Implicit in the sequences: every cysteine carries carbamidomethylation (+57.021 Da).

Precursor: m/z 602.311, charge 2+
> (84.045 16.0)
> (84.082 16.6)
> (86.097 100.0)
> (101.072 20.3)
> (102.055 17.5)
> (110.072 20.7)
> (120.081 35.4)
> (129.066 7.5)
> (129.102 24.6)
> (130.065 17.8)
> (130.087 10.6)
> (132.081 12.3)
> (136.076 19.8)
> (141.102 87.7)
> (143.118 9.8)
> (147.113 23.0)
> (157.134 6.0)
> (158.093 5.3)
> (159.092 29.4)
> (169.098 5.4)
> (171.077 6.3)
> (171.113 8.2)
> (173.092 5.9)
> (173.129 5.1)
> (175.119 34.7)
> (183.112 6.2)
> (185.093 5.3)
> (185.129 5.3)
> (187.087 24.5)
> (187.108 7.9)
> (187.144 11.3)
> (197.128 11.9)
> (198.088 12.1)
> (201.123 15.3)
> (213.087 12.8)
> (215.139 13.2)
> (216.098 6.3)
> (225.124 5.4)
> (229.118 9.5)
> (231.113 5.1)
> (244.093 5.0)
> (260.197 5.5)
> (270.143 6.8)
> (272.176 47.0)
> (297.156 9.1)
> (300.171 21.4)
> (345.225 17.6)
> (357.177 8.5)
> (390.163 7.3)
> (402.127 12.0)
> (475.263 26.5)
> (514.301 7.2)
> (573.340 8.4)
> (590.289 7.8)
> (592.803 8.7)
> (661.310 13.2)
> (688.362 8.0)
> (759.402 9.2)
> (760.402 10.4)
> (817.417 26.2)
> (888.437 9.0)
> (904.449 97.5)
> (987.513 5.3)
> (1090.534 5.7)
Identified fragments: y1 175.119 | y4 475.263 | y5 590.289 | y7 760.402 | y8 817.417 | y9 904.449 | y10 1090.534 | b2 300.171 | y1-NH3 158.093 | a2 272.176 | immonium L/I 86.097 | immonium W 159.092
Top candidate: LWSGGLDNSVR, 99%
Explained intensity: 38%; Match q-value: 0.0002; Source protein: Transcription factor unc-37 (unc-37, O02482); Residues: 473-483; Measured neutral mass: 1202.607 Da

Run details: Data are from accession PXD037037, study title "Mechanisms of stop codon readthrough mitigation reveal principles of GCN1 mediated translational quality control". The study's record names Caenorhabditis elegans and Homo sapiens. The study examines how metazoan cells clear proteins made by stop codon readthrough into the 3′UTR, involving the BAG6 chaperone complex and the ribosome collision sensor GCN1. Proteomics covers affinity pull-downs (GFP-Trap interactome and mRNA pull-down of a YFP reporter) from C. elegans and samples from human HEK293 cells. Cleaved with trypsin. Instrument: Q Exactive HF (fragmentation by HCD).